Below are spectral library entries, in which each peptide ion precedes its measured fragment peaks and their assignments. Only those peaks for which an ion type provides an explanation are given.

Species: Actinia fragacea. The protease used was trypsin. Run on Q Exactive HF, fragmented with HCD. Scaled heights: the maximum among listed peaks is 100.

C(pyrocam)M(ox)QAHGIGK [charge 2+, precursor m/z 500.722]
101.0715 27 immonium Q
110.0718 46 immonium H
129.1025 97 y1-H2O
130.0865 38 y1-NH3
143.1182 11 internal-GI-CO
147.1130 53 y1
171.1129 11 internal-GI
186.1239 29 y2-H2O
187.1080 36 y2-NH3
195.0880 11 internal-HG
204.1346 89 y2
227.0487 23 b2-CH4SO
291.0466 32 b2
308.1718 11 internal-HGI
317.2185 13 y3
347.1870 10 y7-NH3++
355.1076 16 b3-CH4SO
365.1937 7 internal-HGIG
374.2397 60 y4
419.1053 31 b3
468.7214 100 parent-CH4SO++
490.1431 7 b4
491.7168 7 parent-H2O++
511.2984 42 y5
563.2024 15 b5-CH4SO
582.3356 29 y6
599.2062 11 a5
620.2239 25 b6-CH4SO
627.2015 17 b5
684.2224 29 b6
693.3654 12 y7-NH3
710.3959 11 y7
733.3088 18 b7-CH4SO
797.3047 13 b7
854.3276 11 b8
Probability: 90%

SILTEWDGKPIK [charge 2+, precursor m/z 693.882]
102.0550 11 immonium E
129.1019 37 y1-H2O
130.0856 10 y1-NH3
147.1123 20 y1
159.0912 7 immonium W
173.1279 100 a2
183.1485 26 internal-PI-CO
186.1231 8 internal-GK
187.1435 17 internal-LT-CO
197.1275 12 internal-LT-H2O
201.1226 81 b2
211.1432 26 internal-PI
215.1381 25 internal-LT
231.0968 9 internal-TE
301.1491 7 internal-DGK
314.2061 15 b3
357.2480 28 y3
415.2534 7 b4
537.2792 11 y9++
542.3635 25 y5
593.8245 17 y10++
657.3906 14 y6
843.4681 37 y7
972.5101 30 y8
1073.5586 53 y9
1186.6418 32 y10
Probability: 99%

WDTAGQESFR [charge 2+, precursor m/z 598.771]
101.0714 20 immonium Q
102.0555 17 immonium E
120.0812 100 immonium F
158.0926 10 y1-NH3
159.0919 66 immonium W
175.1192 53 y1
302.1142 16 b2
409.2197 14 y3
723.3405 39 y6
794.3777 25 y7
895.4263 46 y8
1010.4520 34 y9
Probability: 99%

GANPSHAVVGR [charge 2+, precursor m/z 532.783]
101.0709 22 a2
110.0712 39 immonium H
129.0654 25 b2
129.1018 54 internal-VG-CO
157.0966 8 internal-VG
158.0918 11 y1-NH3
171.1122 8 internal-AV
175.1182 56 y1
185.0915 7 internal-PS
186.0868 7 internal-AN
209.1025 9 internal-HA
212.1023 8 internal-NP
215.1125 7 a3
226.0820 8 b3-NH3
232.1394 14 y2
243.1074 25 b3
274.1178 53 b6-NH3++
319.6888 45 y6++
331.2072 16 y3
363.2046 19 y7++
402.7254 13 y8-H2O++
411.7305 99 y8++
430.2756 25 y4
460.2387 13 y9-NH3++
468.7518 27 y9++
501.3117 61 y5
524.2698 8 parent-NH3++
638.3696 66 y6
725.4016 36 y7
822.4536 100 y8
Probability: 99%

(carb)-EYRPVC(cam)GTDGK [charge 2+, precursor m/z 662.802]
101.1078 7 immonium K
129.1024 100 y1-H2O
130.0864 16 y1-NH3
133.0432 12 immonium C(cam)
136.0757 5 immonium Y
145.0609 5 a1
147.1129 34 y1
173.0557 6 b1
186.1237 7 y2-H2O
204.1344 45 y2
319.1613 8 y3
477.2303 6 y5
492.2188 11 b3
576.7766 24 y10++
637.2595 8 y6
653.7935 6 parent-H2O++
654.2894 12 parent-NH3++
660.3451 4 a5
688.3415 8 b5
833.3820 10 y8
1104.4371 5 b9-NH3
1121.4655 28 b9
Probability: 85%

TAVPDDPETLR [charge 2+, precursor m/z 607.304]
102.0549 11 immonium E
145.0965 27 a2
173.0912 83 b2
175.1182 15 y1
244.1645 5 a3
272.1583 11 b3
328.1118 14 internal-PDD
389.2490 6 y3
471.7272 41 y8++
615.3425 100 y5
730.3677 22 y6
845.3948 18 y7
942.4467 73 y8
Probability: 99%